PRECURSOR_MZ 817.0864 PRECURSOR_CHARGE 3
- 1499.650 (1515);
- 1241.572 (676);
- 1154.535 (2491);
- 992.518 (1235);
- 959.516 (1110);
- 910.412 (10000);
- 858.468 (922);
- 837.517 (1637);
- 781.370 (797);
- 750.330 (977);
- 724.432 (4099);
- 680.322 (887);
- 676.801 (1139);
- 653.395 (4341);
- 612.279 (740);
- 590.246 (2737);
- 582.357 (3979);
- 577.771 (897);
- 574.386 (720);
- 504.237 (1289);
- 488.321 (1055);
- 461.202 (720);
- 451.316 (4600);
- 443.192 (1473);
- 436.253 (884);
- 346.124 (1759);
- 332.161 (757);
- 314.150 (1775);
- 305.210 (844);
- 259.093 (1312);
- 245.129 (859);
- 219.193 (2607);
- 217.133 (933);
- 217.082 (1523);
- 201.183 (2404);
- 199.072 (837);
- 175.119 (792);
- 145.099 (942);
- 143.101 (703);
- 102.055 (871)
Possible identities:
* [+304.2054]-MEDTEPFSEELLAAMK[+304.2054], probability 0.99
Molecular formula: C93[13C]14H173N23[15N]2O35S2
Theoretical neutral mass: 2448.2378 Da
Precursor error: -0.2 ppm
Explained intensity: 73%
Bonds covered: 12 of 15
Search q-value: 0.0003
Precursor neutral mass: 2448.237 Da
Residues the ladder does not order: E2-D3, P6-F7
Fragment annotation:
102.055 → Imm-E
199.072 → internal-DT-H2O
217.082 → internal-DT
217.133 → internal-PF-CO
245.129 → internal-PF
259.093 → internal-EE
305.210 → intact tag
314.150 → internal-PFS-H2O
332.161 → internal-PFS
346.124 → internal-EDT
436.253 → b1
451.316 → y1
461.202 → internal-EPFS
582.357 → y2
590.246 → internal-PFSEE
653.395 → y3
680.322 → b3
724.432 → y4
781.370 → b4
837.517 → y5
910.412 → b5
1154.535 → b7
1241.572 → b8
1499.650 → b10

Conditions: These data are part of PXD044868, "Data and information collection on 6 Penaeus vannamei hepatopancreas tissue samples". The biological material was derived from Penaeus vannamei. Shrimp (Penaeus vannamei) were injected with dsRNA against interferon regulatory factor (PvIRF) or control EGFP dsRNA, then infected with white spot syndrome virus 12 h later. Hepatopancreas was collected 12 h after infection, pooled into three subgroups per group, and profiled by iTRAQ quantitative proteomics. Sample details: material: hepatopancreas; treatment: white spot syndrome virus infection; time: 12 h post infection. Protease for the digest: trypsin. Spectrometer: Q Exactive HF.